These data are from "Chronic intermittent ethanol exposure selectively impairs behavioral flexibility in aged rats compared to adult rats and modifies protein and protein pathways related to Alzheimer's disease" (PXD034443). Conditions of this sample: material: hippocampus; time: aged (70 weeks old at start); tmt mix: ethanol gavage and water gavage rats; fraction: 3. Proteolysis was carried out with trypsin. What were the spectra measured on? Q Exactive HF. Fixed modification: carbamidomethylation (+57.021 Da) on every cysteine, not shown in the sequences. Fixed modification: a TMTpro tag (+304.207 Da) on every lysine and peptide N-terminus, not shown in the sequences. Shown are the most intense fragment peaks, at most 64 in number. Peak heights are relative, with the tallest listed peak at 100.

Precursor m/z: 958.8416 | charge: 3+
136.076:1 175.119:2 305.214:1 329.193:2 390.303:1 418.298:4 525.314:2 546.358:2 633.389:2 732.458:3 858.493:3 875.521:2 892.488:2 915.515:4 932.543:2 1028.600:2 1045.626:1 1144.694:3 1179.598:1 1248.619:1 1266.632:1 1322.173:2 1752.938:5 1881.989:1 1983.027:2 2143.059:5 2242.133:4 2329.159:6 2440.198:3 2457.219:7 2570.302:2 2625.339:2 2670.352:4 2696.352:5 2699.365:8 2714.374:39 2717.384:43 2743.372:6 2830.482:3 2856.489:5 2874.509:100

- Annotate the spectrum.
  175.12 [y1 +R], 329.19 [y3 +PG], 525.31 [y5 +PV], 875.52 [y8 +PPR], 932.54 [y9 +G], 1045.63 [y10 +L], 1144.69 [y11 +V], 1752.94 [y17], 1881.99 [y18 +E], 1983.03 [y19 +T], 2143.06 [y20 +C], 2242.13 [y21 +V], 2329.16 [y22 +S], 2457.22 [y23 +Q], 418.30 [b1 +L], 546.36 [b2 +Q], 633.39 [b3 +S], 732.46 [b4 +V], 892.49 [b5 +C], 1179.60 [b8 +TEG], 1266.63 [b9 +S], 858.49 [y8-NH3], 915.52 [y9-NH3], 1028.60 [y10-NH3], 2440.20 [y23-NH3], 1248.62 [b9-H2O], 390.30 [a1], 2874.51 [precursor], 136.08 [immonium Y], 305.21 [intact tag]

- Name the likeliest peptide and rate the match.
  LQSVCTEGSYTAEVLGPPRPVPGR - 0.99

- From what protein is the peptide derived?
  Extracellular leucine-rich repeat and fibronectin type III domain containing 1 (Elfn1, D3ZZ44), residues 247 to 270.

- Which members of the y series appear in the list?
  y1, y3, y5, y8, y9, y10, y11, y17, y18, y19, y20, y21, y22 and y23.